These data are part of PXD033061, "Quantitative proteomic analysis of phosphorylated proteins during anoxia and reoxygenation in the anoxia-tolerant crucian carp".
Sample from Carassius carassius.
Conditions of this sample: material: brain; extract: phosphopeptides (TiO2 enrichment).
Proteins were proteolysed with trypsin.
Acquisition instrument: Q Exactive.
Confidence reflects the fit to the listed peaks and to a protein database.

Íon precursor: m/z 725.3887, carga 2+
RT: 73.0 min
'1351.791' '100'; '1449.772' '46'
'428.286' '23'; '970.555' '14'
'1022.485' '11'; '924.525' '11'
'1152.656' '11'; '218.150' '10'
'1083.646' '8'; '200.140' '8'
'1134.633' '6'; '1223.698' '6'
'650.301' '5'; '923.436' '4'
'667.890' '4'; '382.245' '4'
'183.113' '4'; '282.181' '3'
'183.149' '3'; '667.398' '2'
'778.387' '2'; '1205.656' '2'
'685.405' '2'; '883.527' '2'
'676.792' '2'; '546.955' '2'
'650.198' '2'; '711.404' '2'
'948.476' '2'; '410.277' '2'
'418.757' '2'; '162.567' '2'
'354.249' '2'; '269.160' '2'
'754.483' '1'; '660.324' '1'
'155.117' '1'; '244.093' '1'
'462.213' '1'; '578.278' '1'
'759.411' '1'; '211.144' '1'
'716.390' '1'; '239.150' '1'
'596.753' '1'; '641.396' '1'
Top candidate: KAS(+79.97)ISELNVPIAK [99%]
Modifications: phosphorylation on S3
Mass error: -0.8 ppm
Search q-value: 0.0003
Stretches of unproven order: K1-A2, P10-I11, A12-K13
Matched peaks:
'1351.791' '100' "none"; '1449.772' '46' "p"
'428.286' '23' "y4"; '970.555' '14' "y9"
'1022.485' '11' "b9"; '924.525' '11' "b9-98"
'1152.656' '11' "y11-98"; '218.150' '10' "y2"
'1083.646' '8' "y10"; '200.140' '8' "b2"
'1134.633' '6' "b11-98"; '1223.698' '6' "y12-98"
'650.301' '5' "none"; '923.436' '4' "b8"
'667.890' '4' "none"; '382.245' '4' "b4-98"
'183.113' '4' "b2-17"; '282.181' '3' "int PIA"
'183.149' '3' "int PI-28"; '667.398' '2' "none"
'778.387' '2' "none"; '1205.656' '2' "none"
'685.405' '2' "none"; '883.527' '2' "y8"
'676.792' '2' "none"; '546.955' '2' "none"
'650.198' '2' "none"; '711.404' '2' "b7-98"
'948.476' '2' "none"; '410.277' '2' "y4-18"
'418.757' '2' "none"; '162.567' '2' "none"
'354.249' '2' "none"; '269.160' '2' "b3-98"
'754.483' '1' "y7"; '660.324' '1' "none"
'155.117' '1' "none"; '244.093' '1' "none"
'462.213' '1' "b8^2"; '578.278' '1' "none"
'759.411' '1' "none"; '211.144' '1' "int PI"
'716.390' '1' "p-18^2"; '239.150' '1' "none"
'596.753' '1' "none"; '641.396' '1' "y6"